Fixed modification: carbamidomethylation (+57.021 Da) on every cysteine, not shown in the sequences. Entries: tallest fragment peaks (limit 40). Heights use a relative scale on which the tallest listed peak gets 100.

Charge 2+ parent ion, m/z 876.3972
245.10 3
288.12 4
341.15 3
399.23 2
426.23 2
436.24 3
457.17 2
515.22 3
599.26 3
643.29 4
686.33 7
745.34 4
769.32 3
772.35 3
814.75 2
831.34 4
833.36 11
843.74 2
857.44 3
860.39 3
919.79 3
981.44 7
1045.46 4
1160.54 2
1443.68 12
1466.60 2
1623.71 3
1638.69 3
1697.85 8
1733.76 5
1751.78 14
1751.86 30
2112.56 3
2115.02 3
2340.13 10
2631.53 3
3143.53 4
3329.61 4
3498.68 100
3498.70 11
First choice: ITADQDQFM(ox)SYTTSK (90%)
Chemical formula: C74H114N18O29S; Theoretical neutral mass: 1750.7720 Da; Mass error: +4.5 ppm; Bond coverage: 7 of 14; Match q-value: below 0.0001; Neutral mass: 1750.780 Da; Order not shown by the fragments: D4-Q7, S10-Y11, T12-K15
Matched peaks: 436.24 is y4, 686.33 is y6, 769.32 is y13²⁺, 772.35 is b7, 833.36 is y7, 1466.60 is y12, 1638.69 is y14, 1751.78 is parent

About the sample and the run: Species sampled: Schizosaccharomyces pombe 927. Anti-cMyc immunoprecipitation from mitochondria (Mg2+), short SDS-PAGE migration, Coomassie staining, in-gel trypsin digestion; nanoElute C18 Aurora column 100 min gradient, timsTOF Pro PASEF DDA, m/z 100-1700. Proteolysis: trypsin. The mass spectrometer used for acquisition was timsTOF Pro.